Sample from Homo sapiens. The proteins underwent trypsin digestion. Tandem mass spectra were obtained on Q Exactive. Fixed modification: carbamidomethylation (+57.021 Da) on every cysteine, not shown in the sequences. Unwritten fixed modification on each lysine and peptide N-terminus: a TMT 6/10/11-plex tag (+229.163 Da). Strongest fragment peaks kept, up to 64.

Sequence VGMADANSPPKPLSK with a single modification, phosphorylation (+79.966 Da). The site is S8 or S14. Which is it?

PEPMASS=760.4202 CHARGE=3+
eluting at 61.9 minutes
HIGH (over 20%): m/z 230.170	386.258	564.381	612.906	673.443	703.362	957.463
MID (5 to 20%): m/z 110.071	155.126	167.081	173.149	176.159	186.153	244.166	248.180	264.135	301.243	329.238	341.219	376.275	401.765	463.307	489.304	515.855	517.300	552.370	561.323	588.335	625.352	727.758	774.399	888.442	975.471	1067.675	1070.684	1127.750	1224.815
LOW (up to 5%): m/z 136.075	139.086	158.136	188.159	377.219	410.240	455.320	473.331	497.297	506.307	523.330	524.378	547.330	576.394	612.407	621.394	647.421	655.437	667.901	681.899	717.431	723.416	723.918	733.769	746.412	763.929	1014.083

S8 carries the modification: VGMADANS(+79.97)PPKPLSK. Judged by y6^2 at 564.381, y7^2 at 612.906 and y4 at 673.443, the fit is to S8 and not to S14.

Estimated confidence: 99%
Fragment ions: intact tag 230.170 | y4 673.443 | y7^2 612.906 | b5 703.362 | b8-H3PO4 957.463 | y6^2 564.381 | b2 386.258 | y1 376.275 | b1 329.238 | b3 517.300 | a1 301.243 | y2 463.307 | b7 888.442 | p-H3PO4^3 727.758 | b6 774.399 | int(PPK) 552.370 | b4 588.335 | y5^2 515.855 | y6 1127.750 | a3 489.304 | y7 1224.815 | y3 576.394 | y8-H3PO4^2 647.421 | y4-H2O 655.437 | int(PK) 455.320